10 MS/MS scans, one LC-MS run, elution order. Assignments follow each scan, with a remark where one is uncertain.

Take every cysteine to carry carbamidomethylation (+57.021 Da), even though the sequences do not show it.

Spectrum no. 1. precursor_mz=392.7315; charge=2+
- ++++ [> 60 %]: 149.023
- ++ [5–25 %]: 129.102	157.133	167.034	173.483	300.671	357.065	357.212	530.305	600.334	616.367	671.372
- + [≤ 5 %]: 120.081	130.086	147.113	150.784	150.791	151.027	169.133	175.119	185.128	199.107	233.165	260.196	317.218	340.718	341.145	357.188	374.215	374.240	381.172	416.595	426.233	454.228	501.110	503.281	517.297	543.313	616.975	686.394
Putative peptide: LAPEGGIK
Confidence in the match: 0.99
Elemental formula: C35H61N9O11
Monoisotopic mass: 783.4491 Da
Interpreted peaks: 129.102 -> y1-H2O, 130.086 -> y1-NH3, 147.113 -> y1, 157.133 -> a2, 185.128 -> b2, 260.196 -> y2, 300.671 -> y6++, 317.218 -> y3, 341.145 -> int. PEGG, 357.212 -> y4-NH3, 374.240 -> y4, 454.228 -> int. PEGGI, 503.281 -> y5, 600.334 -> y6, 671.372 -> y7

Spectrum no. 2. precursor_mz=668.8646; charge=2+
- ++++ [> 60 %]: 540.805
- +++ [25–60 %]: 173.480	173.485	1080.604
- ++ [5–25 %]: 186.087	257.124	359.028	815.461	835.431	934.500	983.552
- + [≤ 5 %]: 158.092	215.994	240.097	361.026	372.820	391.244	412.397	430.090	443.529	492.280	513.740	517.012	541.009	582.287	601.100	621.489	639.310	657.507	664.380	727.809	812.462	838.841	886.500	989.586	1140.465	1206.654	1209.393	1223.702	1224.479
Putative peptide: NAAPPASGTAGPVVK
Confidence in the match: 0.90
Elemental formula: C58H97N17O19
Monoisotopic mass: 1335.7147 Da
Interpreted peaks: 158.092 -> a2, 186.087 -> b2, 240.097 -> b3-NH3, 257.124 -> b3, 492.280 -> y11++, 540.805 -> y12++, 815.461 -> y9, 886.500 -> y10, 983.552 -> y11, 1080.604 -> y12

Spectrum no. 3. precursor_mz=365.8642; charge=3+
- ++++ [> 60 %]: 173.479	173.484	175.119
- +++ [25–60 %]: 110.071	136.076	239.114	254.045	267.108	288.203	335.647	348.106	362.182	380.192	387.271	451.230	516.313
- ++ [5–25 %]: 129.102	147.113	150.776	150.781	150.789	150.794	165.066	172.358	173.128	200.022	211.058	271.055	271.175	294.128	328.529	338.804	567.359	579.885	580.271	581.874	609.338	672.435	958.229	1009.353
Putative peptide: HELAEEVIR
Confidence in the match: 0.99
Elemental formula: C47H78N14O16
Monoisotopic mass: 1094.5720 Da
Interpreted peaks: 110.071 -> H immonium, 175.119 -> y1, 239.114 -> a2, 267.108 -> b2, 271.175 -> y2-NH3, 288.203 -> y2, 362.182 -> b3-H2O, 380.192 -> b3, 387.271 -> y3, 451.230 -> b4, 516.313 -> y4, 580.271 -> b5

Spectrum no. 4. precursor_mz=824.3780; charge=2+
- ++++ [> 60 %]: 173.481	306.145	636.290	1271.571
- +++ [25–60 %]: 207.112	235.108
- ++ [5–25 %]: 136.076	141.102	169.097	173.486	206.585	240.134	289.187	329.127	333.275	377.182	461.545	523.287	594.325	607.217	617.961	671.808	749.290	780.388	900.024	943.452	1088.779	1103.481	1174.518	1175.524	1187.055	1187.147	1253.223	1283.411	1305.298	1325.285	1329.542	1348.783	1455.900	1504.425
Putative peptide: YAAAPACYDAAYAAAK
Confidence in the match: 0.99
Elemental formula: C74H106N18O23S
Monoisotopic mass: 1646.7399 Da
Interpreted peaks: 136.076 -> Y immonium, 141.102 -> int. AP-CO, 169.097 -> int. AP, 207.112 -> a2, 235.108 -> b2, 240.134 -> int. AAP, 289.187 -> y3, 306.145 -> b3, 329.127 -> int. PAC, 377.182 -> b4, 523.287 -> y5, 594.325 -> y6, 607.217 -> int. PACYD, 636.290 -> y12++, 671.808 -> y13++, 780.388 -> y8, 943.452 -> y9, 1103.481 -> y10, 1174.518 -> y11, 1175.524 -> y11 13C, 1271.571 -> y12

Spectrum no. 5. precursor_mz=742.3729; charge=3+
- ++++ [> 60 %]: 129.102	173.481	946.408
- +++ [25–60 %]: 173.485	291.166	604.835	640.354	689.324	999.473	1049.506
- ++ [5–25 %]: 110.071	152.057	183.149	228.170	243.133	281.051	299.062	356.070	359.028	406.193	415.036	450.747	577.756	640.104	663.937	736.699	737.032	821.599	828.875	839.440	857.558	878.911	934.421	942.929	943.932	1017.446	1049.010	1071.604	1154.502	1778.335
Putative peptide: KVLEVSNTSLHAPCPWDSGK
Confidence in the match: 0.99
Elemental formula: C97H153N27O31S
Monoisotopic mass: 2224.0947 Da
Interpreted peaks: 110.071 -> H immonium, 129.102 -> y1-H2O, 228.170 -> b2, 243.133 -> int. LE, 291.166 -> y3, 406.193 -> y4, 577.756 -> y10++, 604.835 -> b11++, 640.354 -> b12++, 689.324 -> y6, 736.699 -> parent-NH3+++, 737.032 -> parent-NH3+++ 13C, 828.875 -> y15++, 934.421 -> y17-NH3++, 942.929 -> y17++, 946.408 -> y8, 999.473 -> y18++, 1017.446 -> y9, 1049.010 -> y19++, 1049.506 -> y19++ 13C, 1071.604 -> b10, 1154.502 -> y10

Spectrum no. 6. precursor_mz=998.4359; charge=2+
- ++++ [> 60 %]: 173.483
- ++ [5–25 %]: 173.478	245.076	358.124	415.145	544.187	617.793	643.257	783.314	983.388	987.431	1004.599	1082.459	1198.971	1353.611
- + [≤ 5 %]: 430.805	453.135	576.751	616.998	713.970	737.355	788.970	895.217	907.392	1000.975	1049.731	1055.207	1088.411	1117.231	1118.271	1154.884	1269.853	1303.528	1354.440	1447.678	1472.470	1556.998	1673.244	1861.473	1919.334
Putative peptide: (ac)-ADEGEVSALVCDNGSGM(ox)VK
Confidence in the match: 0.90
Elemental formula: C79H130N22O34S2
Monoisotopic mass: 1994.8561 Da
Interpreted peaks: 358.124 -> b3, 415.145 -> b4, 544.187 -> b5, 643.257 -> b6, 783.314 -> b8-H2O, 983.388 -> y9, 1082.459 -> y10, 1353.611 -> y13

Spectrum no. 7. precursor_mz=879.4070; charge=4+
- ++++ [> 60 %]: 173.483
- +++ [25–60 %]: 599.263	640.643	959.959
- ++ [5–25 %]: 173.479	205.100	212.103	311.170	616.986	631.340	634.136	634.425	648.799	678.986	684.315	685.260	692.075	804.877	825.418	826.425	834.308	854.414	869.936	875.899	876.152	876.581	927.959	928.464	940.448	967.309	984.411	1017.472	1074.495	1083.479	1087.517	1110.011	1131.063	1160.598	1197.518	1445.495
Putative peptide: TMEDAHVAEVNVANDPNVAM(ox)FGVFDGHGGAEVAK
Confidence in the match: 0.90
Elemental formula: C150H228N42O52S2
Monoisotopic mass: 3513.5929 Da
Interpreted peaks: 205.100 -> a2, 212.103 -> int. PN, 311.170 -> int. PNV, 599.263 -> b11++, 631.340 -> y7, 648.799 -> b12++, 684.315 -> b13++, 685.260 -> b6, 804.877 -> y16++, 825.418 -> y9, 826.425 -> y9 13C, 854.414 -> y17++, 927.959 -> y19-CH4SO++, 928.464 -> y19-CH4SO++ 13C, 940.448 -> y10, 959.959 -> y19++, 984.411 -> b9, 1017.472 -> y20++, 1074.495 -> y21++, 1083.479 -> b10, 1087.517 -> y11, 1110.011 -> y22++, 1197.518 -> b11

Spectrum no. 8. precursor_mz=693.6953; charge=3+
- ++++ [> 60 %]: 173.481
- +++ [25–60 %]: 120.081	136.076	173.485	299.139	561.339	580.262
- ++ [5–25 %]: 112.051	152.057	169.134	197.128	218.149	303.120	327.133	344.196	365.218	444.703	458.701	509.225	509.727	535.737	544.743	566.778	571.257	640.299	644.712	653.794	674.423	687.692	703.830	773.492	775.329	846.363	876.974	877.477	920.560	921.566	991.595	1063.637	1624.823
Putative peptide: YYSHEVHTAAFVLPVFAK
Confidence in the match: 0.99
Elemental formula: C101H143N23O25
Monoisotopic mass: 2078.0625 Da
Interpreted peaks: 120.081 -> F immonium, 136.076 -> Y immonium, 169.134 -> int. PV-CO, 197.128 -> int. PV, 218.149 -> y2, 299.139 -> a2, 327.133 -> b2, 344.196 -> int. PVF, 365.218 -> y3, 458.701 -> b7++, 509.225 -> b8++, 509.727 -> b8++ 13C, 535.737 -> b9-H2O++, 544.743 -> b9++, 561.339 -> y5, 571.257 -> b10-H2O++, 580.262 -> b10++, 653.794 -> b11++, 674.423 -> y6, 687.692 -> parent-H2O+++, 773.492 -> y7, 876.974 -> y16++, 877.477 -> y16++ 13C, 920.560 -> y8, 921.566 -> y8 13C, 991.595 -> y9

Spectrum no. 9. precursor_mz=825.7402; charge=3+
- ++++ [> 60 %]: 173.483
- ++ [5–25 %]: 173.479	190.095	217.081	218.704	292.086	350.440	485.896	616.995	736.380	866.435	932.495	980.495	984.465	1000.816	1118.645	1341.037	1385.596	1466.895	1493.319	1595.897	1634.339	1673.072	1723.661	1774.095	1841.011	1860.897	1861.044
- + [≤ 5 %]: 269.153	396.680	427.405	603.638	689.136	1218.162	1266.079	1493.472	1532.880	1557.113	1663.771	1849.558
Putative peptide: SEAEVEVLM(ox)PGFTHLQNAMTVR
Confidence in the match: 0.60
Interpreted peaks: 217.081 -> b2, 736.380 -> y13++, 866.435 -> y15++, 932.495 -> y8, 980.495 -> y17++

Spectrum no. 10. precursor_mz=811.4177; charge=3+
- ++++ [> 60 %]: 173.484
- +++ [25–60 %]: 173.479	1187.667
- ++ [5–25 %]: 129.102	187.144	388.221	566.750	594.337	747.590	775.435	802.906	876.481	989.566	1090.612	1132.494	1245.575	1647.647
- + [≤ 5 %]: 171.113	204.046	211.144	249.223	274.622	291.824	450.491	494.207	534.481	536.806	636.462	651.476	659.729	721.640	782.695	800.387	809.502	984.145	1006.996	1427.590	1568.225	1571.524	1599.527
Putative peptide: AKECNTGLEELPTLTPFVVEGK
Confidence in the match: 0.90
Elemental formula: C107H174N26O36S
Monoisotopic mass: 2431.2305 Da
Interpreted peaks: 129.102 -> y1-H2O, 388.221 -> y7++, 536.806 -> y10-H2O++, 566.750 -> b10++, 594.337 -> y11++, 775.435 -> y7, 876.481 -> y8, 989.566 -> y9, 1090.612 -> y10, 1132.494 -> b10, 1187.667 -> y11, 1245.575 -> b11

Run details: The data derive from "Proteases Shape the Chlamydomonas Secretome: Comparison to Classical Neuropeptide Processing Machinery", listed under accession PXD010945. This sample is of Chlamydomonas reinhardtii origin. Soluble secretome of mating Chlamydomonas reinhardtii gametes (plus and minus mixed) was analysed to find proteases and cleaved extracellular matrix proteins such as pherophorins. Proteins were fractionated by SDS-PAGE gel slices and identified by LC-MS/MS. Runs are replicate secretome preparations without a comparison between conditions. Experimental condition: material: soluble secretome of mating gametes; extract: SDS-PAGE gel slice, tryptic digest. The digesting enzyme was trypsin. The fragmentation method was HCD, and the measurements were made on Orbitrap Fusion.